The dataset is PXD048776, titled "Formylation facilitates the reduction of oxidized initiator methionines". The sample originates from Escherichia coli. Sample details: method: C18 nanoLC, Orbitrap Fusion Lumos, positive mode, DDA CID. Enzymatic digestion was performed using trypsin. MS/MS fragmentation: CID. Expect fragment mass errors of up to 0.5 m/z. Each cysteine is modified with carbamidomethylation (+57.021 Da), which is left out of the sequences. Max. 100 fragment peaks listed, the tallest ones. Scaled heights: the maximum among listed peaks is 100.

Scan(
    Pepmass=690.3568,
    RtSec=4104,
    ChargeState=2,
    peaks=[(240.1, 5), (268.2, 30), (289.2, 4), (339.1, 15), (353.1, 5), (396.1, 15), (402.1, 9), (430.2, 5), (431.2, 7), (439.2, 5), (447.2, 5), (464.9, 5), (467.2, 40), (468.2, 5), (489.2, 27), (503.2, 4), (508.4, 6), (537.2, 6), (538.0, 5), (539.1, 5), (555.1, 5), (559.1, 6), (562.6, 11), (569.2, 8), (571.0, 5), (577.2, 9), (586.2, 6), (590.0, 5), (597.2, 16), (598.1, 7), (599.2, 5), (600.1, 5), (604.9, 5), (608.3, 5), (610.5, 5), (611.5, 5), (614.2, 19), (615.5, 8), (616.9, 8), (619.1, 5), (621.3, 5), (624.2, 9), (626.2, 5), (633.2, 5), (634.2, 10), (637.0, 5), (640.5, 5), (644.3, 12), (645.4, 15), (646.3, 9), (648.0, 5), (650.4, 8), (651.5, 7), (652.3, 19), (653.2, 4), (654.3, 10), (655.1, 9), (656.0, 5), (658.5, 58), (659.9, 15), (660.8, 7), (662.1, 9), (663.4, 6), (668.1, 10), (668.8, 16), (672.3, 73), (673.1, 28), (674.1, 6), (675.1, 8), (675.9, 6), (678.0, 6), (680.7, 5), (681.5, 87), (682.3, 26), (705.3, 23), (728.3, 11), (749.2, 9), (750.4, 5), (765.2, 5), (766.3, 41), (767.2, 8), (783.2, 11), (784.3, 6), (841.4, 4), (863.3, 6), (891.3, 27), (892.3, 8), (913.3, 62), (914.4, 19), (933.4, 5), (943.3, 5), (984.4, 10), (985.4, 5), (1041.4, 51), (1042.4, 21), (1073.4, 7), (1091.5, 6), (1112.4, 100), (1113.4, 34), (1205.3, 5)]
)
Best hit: [+26.0157]-LQAGAFNYSLNR
How sure: strong, 90%
Monoisotopic mass: 1378.6993 Da; Matched intensity: 55%; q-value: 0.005; From protein: Antigen 43 (flu, P39180)
Assignments: {"a2": 240.1, "b2": 268.2, "y2": 289.2, "b3": 339.1, "b4": 396.1, "y3": 402.1, "a5": 439.2, "b5": 467.2, "b5 isotope": 468.2, "y4": 489.2, "a6": 586.2, "b6-NH3": 597.2, "b6-NH3 isotope": 598.1, "b6": 614.2, "y5-H2O": 634.2, "y5": 652.3, "y5 isotope": 653.2, "precursor-H2O++": 681.5, "b7": 728.3, "y6-NH3": 749.2, "y6-NH3 isotope": 750.4, "y6": 766.3, "y6 isotope": 767.2, "b8": 891.3, "b8 isotope": 892.3, "y7": 913.3, "y7 isotope": 914.4, "y8": 984.4, "y8 isotope": 985.4, "y9": 1041.4, "y9 isotope": 1042.4, "b10-H2O": 1073.4, "b10": 1091.5, "y10": 1112.4, "y10 isotope": 1113.4}